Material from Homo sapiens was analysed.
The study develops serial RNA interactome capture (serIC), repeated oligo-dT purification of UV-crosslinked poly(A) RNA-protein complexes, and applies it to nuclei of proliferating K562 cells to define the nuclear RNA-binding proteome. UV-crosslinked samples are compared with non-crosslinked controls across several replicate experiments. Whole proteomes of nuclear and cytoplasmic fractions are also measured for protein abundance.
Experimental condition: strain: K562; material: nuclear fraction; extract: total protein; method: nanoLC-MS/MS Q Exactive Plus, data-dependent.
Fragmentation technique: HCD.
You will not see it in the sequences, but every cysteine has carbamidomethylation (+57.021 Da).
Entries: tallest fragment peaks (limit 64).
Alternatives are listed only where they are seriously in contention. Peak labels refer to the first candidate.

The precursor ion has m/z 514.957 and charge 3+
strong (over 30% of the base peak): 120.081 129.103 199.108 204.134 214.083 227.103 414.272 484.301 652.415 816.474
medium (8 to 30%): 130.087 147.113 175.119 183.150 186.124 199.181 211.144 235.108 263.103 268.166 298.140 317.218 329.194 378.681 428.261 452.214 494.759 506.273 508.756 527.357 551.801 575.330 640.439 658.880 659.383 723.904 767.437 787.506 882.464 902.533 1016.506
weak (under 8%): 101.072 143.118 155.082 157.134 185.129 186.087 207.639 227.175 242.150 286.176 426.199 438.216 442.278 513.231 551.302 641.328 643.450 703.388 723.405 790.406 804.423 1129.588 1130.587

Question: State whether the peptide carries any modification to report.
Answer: No, none to report.

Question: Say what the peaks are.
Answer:
147.11 y1 +K
204.13 y2 +G
317.22 y3 +I
414.27 y4 +P
207.64 y4^2+
527.36 y5 +I
640.44 y6 +L
787.51 y7 +F
902.53 y8 +D
658.88 y12^2+
723.41 y13^2+ +E
227.10 b2 +PE
298.14 b3 +A
426.20 b4 +Q
513.23 b5 +S
641.33 b6 +K
378.68 b7^2+ +D
452.21 b8^2+ +F
1016.51 b9 +L
508.76 b9^2+
1129.59 b10 +I
129.10 y1-18
130.09 y1-17
186.12 y2-18
199.11 a2
183.15 IP-28 internal
199.18 LI-28 internal
211.14 IP internal
227.18 LI internal
235.11 DF-28 internal
263.10 DF internal
268.17 PIG internal
101.07 Imm-Q
120.08 Imm-F
659.38 y12^2+ 13C
1130.59 b10 13C

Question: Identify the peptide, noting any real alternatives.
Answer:
1. PEAQSKDFLIPIGK, probability 0.99

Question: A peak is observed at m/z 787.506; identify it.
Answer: At m/z 787.506 the ion is y7, which denotes the last 7 residues (FLIPIGK), charge 1+.

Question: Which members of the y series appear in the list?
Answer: y1, y2, y3, y4, y5, y6, y7, y8, y12 and y13.